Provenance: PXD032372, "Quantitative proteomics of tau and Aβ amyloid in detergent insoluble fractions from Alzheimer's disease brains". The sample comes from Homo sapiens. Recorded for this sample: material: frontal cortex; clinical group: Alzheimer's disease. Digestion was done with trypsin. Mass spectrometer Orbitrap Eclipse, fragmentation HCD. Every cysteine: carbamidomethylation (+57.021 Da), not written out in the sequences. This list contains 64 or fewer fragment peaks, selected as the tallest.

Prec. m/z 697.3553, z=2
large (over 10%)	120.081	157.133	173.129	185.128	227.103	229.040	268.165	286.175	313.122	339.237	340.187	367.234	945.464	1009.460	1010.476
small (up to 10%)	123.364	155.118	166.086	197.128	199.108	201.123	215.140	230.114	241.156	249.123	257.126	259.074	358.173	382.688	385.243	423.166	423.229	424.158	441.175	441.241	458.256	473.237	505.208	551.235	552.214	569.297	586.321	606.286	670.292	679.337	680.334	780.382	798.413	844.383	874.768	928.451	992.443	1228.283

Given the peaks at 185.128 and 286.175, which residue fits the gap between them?
The match is threonine (T): gap 101.047, residue mass 101.048.

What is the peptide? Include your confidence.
{"ALTVPELTQQM[Oxidation]F": "secure, 99%"}

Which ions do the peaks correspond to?
| m/z | ion |
|---|---|
| 268.17 | b3-H2O |
| 286.18 | b3 |
| 1009.46 | y8 |
| 185.13 | b2 |
| 367.23 | b4-H2O |
| 945.46 | y8-CH4SO |
| 157.13 | a2 |
| 227.10 | int PE |
| 173.13 | int TV-CO |
| 313.12 | y2 |
| 340.19 | int PEL |
| 120.08 | immonium F |
| 249.12 | y2-CH4SO |
| 992.44 | y8-NH3 |
| 358.17 | int TQQ |
| 441.18 | y3 |
| 423.17 | y3-H2O |
| 230.11 | int TQ |
| 199.11 | int PE-CO |
| 670.29 | y5 |
| 505.21 | int TQQM[Oxidation] |
| 215.14 | int LT |
| 166.09 | y1 |
| 424.16 | y3-NH3 |
| 385.24 | b4 |
| 197.13 | int VP |
| 552.21 | y4-NH3 |
| 201.12 | int TV |
| 606.29 | y5-CH4SO |
| 257.13 | int QQ |